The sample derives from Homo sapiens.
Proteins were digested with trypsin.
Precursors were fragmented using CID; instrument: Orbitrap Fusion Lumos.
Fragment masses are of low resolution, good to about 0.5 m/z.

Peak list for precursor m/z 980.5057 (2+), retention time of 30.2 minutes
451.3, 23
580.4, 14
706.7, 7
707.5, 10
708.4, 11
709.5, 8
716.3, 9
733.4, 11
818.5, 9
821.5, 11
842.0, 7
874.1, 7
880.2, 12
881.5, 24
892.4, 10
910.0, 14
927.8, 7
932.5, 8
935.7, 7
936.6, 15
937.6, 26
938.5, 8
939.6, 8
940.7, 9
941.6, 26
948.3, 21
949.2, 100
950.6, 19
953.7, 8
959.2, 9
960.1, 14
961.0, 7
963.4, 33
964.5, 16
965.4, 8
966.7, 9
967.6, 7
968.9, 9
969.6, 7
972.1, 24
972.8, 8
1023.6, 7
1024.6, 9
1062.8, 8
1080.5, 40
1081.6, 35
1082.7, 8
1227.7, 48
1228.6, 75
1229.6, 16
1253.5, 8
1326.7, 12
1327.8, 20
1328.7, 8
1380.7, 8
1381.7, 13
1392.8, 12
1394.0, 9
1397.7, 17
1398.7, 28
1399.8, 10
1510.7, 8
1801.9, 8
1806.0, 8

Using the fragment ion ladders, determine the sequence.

Precursor: m/z 980.5057; charge: 2+; neutral mass: 1958.997 Da.

y ladder, starting at 19.018 for water plus a proton, read from the C-terminus:
y1 451.3: +432.3 = K(+304.21)
y2 580.4: +129.1 = E
y3 708.4: +128.0 = Q
y4 821.5: +113.1 = L/I
y5 936.6: +115.1 = D
y6 1023.6: +87.0 = S
y7 1080.5: +56.9 = G
y8 1227.7: +147.2 = F
y9 1326.7: +99.0 = V
y10 1397.7: +71.0 = A
Whole peptide (MH+) minus the last y ion: 562.3 = a stretch of undetermined residues

In the b series, reading runs from the N-terminus and begins at a proton (1.007):
b(n) 733.4: +732.4 = a stretch of undetermined residues
b(n) 880.2: +146.8 = F
b(n) 937.6: +57.4 = G
b(n) 1024.6: +87.0 = S
b(n) 1380.7: +356.1 = a stretch of undetermined residues
From the last b ion to the whole peptide (MH+ - H2O): 561.3 = a gap, perhaps E + K(+304.21)

These steps get as far as (562.3 Da)AVFGSDLQEK(+304.21), leaving the gaps open. Each L may be isoleucine.

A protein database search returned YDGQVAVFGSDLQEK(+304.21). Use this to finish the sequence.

YDGQV accounts for the 562.3 gap (calc. 562.239).
Calculated mass 1958.991 Da; observed 1958.997 Da.

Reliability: 0.99
Ion assignments: {"y1+": 451.3, "y2+": 580.4, "y3+": 708.4, "y4+": 821.5, "y5+": 936.6, "y6+": 1023.6, "y7+": 1080.5, "y8+": 1227.7, "y9+": 1326.7, "y10+": 1397.7, "b7+": 733.4, "b8+": 880.2, "b9+": 937.6, "b10+": 1024.6, "b13+": 1380.7, "b7-NH3+": 716.3, "b9+ isotope": 938.5}